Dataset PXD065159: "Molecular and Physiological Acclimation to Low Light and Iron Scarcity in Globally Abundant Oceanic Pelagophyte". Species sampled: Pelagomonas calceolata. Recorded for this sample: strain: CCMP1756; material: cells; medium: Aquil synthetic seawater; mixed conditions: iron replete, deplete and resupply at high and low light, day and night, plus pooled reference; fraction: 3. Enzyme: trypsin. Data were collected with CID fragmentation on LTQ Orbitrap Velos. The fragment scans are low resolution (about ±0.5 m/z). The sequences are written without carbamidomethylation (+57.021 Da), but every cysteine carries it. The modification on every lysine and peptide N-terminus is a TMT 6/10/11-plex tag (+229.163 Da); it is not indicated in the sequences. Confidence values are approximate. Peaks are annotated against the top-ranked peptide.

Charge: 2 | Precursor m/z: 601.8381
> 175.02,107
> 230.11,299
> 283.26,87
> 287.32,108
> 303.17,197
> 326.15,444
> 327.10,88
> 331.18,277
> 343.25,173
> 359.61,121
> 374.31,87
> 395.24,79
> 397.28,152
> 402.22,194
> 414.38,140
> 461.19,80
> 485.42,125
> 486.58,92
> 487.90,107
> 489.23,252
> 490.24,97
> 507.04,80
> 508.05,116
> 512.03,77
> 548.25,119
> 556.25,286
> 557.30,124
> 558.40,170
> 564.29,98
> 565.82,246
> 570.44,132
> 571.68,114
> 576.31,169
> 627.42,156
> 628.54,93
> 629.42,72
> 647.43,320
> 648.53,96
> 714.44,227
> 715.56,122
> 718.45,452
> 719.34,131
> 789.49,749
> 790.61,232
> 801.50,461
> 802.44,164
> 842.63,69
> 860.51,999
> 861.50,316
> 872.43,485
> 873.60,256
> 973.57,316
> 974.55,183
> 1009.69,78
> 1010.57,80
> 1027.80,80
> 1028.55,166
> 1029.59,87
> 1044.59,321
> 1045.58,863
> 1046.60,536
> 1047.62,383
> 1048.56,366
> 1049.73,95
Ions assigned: 175.02 y1, 343.25 y3, 414.38 y4, 485.42 y5, 556.25 y6, 627.42 y7, 714.44 y8, 801.50 y9, 872.43 y10, 331.18 b1, 402.22 b2, 489.23 b3, 576.31 b4, 647.43 b5, 718.45 b6, 789.49 b7, 860.51 b8, 1028.55 b10, 397.28 y4-NH3, 558.40 b4-H2O, 842.63 b8-H2O, 1010.57 b10-H2O, 303.17 a1, 374.31 a2, 461.19 a3, 490.24 b3 isotope, 557.30 y6 isotope, 648.53 b5 isotope, 715.56 y8 isotope, 719.34 b6 isotope, 790.61 b7 isotope, 802.44 y9 isotope, 861.50 b8 isotope, 873.60 y10 isotope, 1029.59 b10 isotope
Best hit: TASSAAAAPAR
Probability correct: 99%
Not ruled out: none in contention
Mods: only the fixed ones | Calculated mass: 1201.6618 Da | Precursor mass error: -0.1 ppm | Cleavages seen: 9 of 10 | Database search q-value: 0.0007 | From protein: Uncharacterized protein (PCAL00307_LOCUS5593, A0A7S4E5C5) | Protein's organism: Pelagomonas calceolata